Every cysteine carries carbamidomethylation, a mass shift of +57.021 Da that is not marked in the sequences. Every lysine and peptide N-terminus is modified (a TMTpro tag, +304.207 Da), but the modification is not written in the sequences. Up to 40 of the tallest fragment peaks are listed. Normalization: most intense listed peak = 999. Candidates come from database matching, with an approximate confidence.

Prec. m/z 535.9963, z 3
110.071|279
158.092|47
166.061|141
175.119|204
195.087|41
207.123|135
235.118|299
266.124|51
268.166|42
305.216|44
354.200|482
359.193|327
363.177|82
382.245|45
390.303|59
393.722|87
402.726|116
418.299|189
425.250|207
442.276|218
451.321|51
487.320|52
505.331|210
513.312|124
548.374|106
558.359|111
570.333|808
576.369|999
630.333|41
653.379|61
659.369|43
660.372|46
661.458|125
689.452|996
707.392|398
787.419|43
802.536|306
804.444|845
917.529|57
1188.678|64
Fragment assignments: y1 +R 175.119, y4 +PGL 442.276, y5 +A 513.312, y6 +G 570.333, y7 +H 707.392, y7 2+ 354.200, y8 +P 804.444, y8 2+ 402.726, y9 +L 917.529, y12 +SAL 1188.678, b1 +L 418.299, b2 +S 505.331, b3 +A 576.369, b4 +L 689.452, b5 +L 802.536, y1-NH3 158.092, y4-NH3 425.250, y8-NH3 787.419, b2-H2O 487.320, b3-H2O 558.359, a1 390.303, a3 548.374, a4 661.458, int HG 195.087, int PH-CO 207.123, int PH 235.118, int HGA 266.124, int PGL 268.166, int PHGA 363.177, imm. H 110.071, tag ion 305.216
Suggested sequence: LSALLPHGAPGLR [secure]
Calculated mass: 1604.9687 Da; Error: -1.0 ppm; Bonds covered: 10 of 12; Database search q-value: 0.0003; Precursor neutral mass: 1604.967 Da

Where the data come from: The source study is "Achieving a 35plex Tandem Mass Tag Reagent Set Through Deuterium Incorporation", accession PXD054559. Sample source (organism): Homo sapiens. Sample conditions: material: cells. The peptides result from digestion with trypsin. Ions fragmented via HCD.